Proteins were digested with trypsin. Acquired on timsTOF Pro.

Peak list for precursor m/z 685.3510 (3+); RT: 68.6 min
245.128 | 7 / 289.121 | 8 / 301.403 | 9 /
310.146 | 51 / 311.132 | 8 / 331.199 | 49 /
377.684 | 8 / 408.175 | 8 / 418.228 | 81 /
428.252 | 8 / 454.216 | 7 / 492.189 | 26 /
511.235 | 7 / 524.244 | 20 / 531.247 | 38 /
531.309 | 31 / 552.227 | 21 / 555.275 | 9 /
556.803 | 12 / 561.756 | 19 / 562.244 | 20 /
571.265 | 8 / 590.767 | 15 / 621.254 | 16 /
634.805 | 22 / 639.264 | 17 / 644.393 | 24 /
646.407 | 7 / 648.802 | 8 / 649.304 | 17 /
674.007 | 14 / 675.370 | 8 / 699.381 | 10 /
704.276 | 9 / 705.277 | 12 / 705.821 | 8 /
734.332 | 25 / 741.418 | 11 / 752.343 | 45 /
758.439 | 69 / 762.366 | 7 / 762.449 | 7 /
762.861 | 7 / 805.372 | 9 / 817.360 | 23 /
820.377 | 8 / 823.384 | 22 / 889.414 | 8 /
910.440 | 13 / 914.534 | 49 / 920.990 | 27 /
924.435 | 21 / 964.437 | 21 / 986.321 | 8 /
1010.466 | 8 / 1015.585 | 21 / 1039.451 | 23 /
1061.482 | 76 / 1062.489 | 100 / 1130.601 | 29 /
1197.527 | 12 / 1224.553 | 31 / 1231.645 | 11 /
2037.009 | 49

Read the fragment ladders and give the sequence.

The precursor m/z of 685.3510 at charge 3+ translates to a neutral mass of 2053.031 Da.

Series: y; read from: C-terminus; start: water plus a proton (19.018):
y(n) 331.199: +312.181 = an unread stretch
y(n) 418.228: +87.029 = S
y(n) 531.309: +113.081 = L/I
y(n) 644.393: +113.084 = L/I
y(n) 758.439: +114.046 = N
y(n) 914.534: +156.095 = possibly R, or G + V
y(n) 1015.585: +101.051 = T
y(n) 1130.601: +115.016 = D
y(n) 1231.645: +101.044 = T
The whole peptide (MH+) lies 822.39 above the last y ion, matching an unread stretch

Starting from a proton (1.007), the b series reads from the N-terminus:
b(n) 552.227: +551.220 = an unread stretch
b(n) 639.264: +87.037 = S
b(n) 752.343: +113.079 = L/I
b(n) 823.384: +71.041 = A
b(n) 924.435: +101.051 = T
b(n) 1039.451: +115.016 = D
b(n) 1197.527: +158.076 = possibly A + S, or G + T

Across the two ladders, b 1197.527 to the complement of y 914.534: 57.02 = G
Across the two ladders, b 1197.527 to the complement of y 758.439: 99.08 = V

That gives <gap 551.220>SLATDTGVNLLS<gap 312.181>; these steps do not settle the rest. Any L could be I.

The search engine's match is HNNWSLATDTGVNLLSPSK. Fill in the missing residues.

- HNNW: calculated 551.224, observed 551.220
- PSK: calculated 312.180, observed 312.181
Its calculated mass is 2053.023 Da, and the precursor gives 2053.031.

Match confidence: 0.99
Identified fragments: [(311.13, "b5-H2O(2+)"), (331.20, "y3"), (418.23, "y4"), (428.25, "internal-NLLS"), (511.24, "b9-H2O(2+)"), (531.31, "y5"), (552.23, "b4"), (556.80, "y11-H2O(2+)"), (561.76, "b10-H2O(2+)"), (562.24, "b10-NH3(2+)"), (621.25, "b5-H2O"), (639.26, "b5"), (644.39, "y6"), (648.80, "b12(2+)"), (699.38, "y14-H2O(2+)"), (705.82, "b13(2+)"), (734.33, "b6-H2O"), (741.42, "y7-NH3"), (752.34, "b6"), (758.44, "y7"), (762.37, "b14(2+)"), (762.86, "b14(2+) M+1"), (805.37, "b7-H2O"), (823.38, "b7"), (914.53, "y9"), (924.44, "b8"), (1015.59, "y10"), (1039.45, "b9"), (1130.60, "y11"), (1197.53, "b11"), (1231.65, "y12")]